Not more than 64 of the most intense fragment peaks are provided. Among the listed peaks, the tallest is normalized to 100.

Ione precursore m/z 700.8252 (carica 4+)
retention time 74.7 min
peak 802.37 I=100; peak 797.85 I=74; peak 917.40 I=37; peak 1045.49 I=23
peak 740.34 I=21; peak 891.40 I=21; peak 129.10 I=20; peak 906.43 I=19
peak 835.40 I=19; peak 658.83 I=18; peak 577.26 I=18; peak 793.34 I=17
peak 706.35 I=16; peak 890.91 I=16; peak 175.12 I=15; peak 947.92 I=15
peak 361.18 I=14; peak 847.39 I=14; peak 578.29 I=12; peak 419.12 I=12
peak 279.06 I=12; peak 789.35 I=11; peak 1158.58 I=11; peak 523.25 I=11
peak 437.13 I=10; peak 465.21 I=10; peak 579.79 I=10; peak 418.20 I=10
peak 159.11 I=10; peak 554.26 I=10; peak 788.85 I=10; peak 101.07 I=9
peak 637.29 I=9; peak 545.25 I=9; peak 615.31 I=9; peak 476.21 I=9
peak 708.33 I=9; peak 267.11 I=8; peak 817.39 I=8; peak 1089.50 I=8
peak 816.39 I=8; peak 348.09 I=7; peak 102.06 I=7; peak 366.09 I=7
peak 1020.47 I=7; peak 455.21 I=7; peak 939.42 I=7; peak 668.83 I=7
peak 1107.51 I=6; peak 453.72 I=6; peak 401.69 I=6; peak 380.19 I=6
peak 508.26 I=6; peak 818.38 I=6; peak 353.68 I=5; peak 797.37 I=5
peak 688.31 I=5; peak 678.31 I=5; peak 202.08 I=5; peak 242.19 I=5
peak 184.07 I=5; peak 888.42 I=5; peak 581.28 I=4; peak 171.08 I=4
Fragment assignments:
m/z 101.07: imm. Q
m/z 102.06: imm. E
m/z 175.12: y1+
m/z 184.07: int NS-H2O
m/z 202.08: int NS
m/z 242.19: int LK
m/z 267.11: int HE
m/z 279.06: int DM(diox)
m/z 348.09: int DM(diox)S-H2O
m/z 353.68: b6++
m/z 361.18: y3+
m/z 366.09: int DM(diox)S
m/z 380.19: int HEI
m/z 401.69: y7++
m/z 418.20: b7++
m/z 437.13: int DM(diox)SA
m/z 453.72: b8++
m/z 465.21: b4+
m/z 476.21: y4+
m/z 523.25: y9++
m/z 545.25: b10-H2O++
m/z 554.26: b10++
m/z 577.26: y5+
m/z 578.29: b5+
m/z 579.79: y10++
m/z 615.31: y11++
m/z 658.83: y12++
m/z 706.35: b6+
m/z 740.34: y13++
m/z 788.85: y14-H2O++
m/z 789.35: y14-NH3++
m/z 797.85: y14++
m/z 802.37: y7+
m/z 817.39: b7-H2O+
m/z 835.40: b7+
m/z 847.39: y15++
m/z 888.42: b8-H2O+
m/z 890.91: y16++
m/z 891.40: y16++ isotope
m/z 906.43: b8+
m/z 917.40: y8+
m/z 939.42: y17-NH3++
m/z 947.92: y17++
m/z 1020.47: b9+
m/z 1045.49: y9+
m/z 1089.50: b10-H2O+
m/z 1107.51: b10+
m/z 1158.58: y10+
Proposed peptide: TPHEIQEANSVDM(diox)SALKDPQTDADR
Posterior probability: 90%
Mods: dioxidation on M13 | Formula: C113H182N34O47S | Calculated monoisotopic mass: 2799.2617 Da | Error: +3.6 ppm | Intensity explained: 84% | Bonds covered: 19 of 24 | Protein match: Cytochrome b-c1 complex subunit Rieske, mitochondrial (RIP1, P08067) | Position in protein: 122-146

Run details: Organism: Saccharomyces cerevisiae. Proteins were subjected to digestion with trypsin. The data come from Orbitrap Exploris 480.